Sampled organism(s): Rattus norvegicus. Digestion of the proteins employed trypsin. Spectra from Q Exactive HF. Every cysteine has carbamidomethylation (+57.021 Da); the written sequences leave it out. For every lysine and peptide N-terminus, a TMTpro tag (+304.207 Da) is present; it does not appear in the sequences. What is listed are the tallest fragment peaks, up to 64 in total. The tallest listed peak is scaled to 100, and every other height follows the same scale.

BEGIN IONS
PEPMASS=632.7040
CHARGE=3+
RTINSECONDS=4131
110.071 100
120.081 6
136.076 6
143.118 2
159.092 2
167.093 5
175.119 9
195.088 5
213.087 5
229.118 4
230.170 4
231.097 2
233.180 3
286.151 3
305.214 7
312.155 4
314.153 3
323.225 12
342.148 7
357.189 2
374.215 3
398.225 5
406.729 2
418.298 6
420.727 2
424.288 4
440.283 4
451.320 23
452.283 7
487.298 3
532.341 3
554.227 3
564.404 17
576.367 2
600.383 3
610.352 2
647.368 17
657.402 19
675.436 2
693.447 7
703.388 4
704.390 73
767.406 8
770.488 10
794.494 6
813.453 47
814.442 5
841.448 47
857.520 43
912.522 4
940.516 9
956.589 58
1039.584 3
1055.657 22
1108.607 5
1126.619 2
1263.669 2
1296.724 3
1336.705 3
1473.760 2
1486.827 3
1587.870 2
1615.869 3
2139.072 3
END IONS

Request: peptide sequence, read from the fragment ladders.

The precursor's neutral mass is 1895.090 Da, given m/z 632.7040 and charge 3+.

y ions in order from the C-terminus, measured from water plus a proton (19.018):
y1 175.119: +156.101 = R
y3 374.215: +199.096 = possibly A + Q
y4 487.298: +113.083 = L/I
y5 600.383: +113.085 = L/I
y6 657.402: +57.019 = G
y7 770.488: +113.086 = L/I
y8 857.520: +87.032 = S
y9 956.589: +99.069 = V
y10 1055.657: +99.068 = V
Going from the last y ion to the whole peptide (MH+): 840.44 = a stretch that the mass alone does not identify

b-ion ladder, read starting at the N-terminus, from a single proton (1.007):
b1 418.298: +417.291 = L/I with the terminal +304.21
b2 532.341: +114.043 = N
b3 647.368: +115.027 = D
b4 704.390: +57.022 = G
b5 841.448: +137.058 = H
b6 940.516: +99.068 = V
b7 1039.584: +99.068 = V
b8 1126.619: +87.035 = S
b10 1296.724: +170.105 = possibly A + V, or G + L/I

These singly charged ions give only part of the sequence: LNDGHVVSLGLL[199.096]R. L = Leu or Ile.

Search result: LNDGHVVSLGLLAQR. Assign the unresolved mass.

199.096 = AQ (calculated 199.096)
Peptide mass: 1895.091 Da (calculated).

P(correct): 0.99
Assigned peaks:
| m/z | ion |
|---|---|
| 175.119 | y1 +R |
| 374.215 | y3 +AQ |
| 487.298 | y4 +L |
| 600.383 | y5 +L |
| 657.402 | y6 +G |
| 770.488 | y7 +L |
| 857.520 | y8 +S |
| 956.589 | y9 +V |
| 1055.657 | y10 +V |
| 418.298 | b1 +L |
| 532.341 | b2 +N |
| 647.368 | b3 +D |
| 704.390 | b4 +G |
| 841.448 | b5 +H |
| 940.516 | b6 +V |
| 1039.584 | b7 +V |
| 1126.619 | b8 +S |
| 1296.724 | b10 +LG |
| 286.151 | y2-NH3 |
| 357.189 | y3-NH3 |
| 1108.607 | b8-H2O |
| 813.453 | a5 |
| 912.522 | a6 |
| 167.093 | internal-GH-CO |
| 195.088 | internal-GH |
| 110.071 | H immonium |
| 305.214 | tag ion |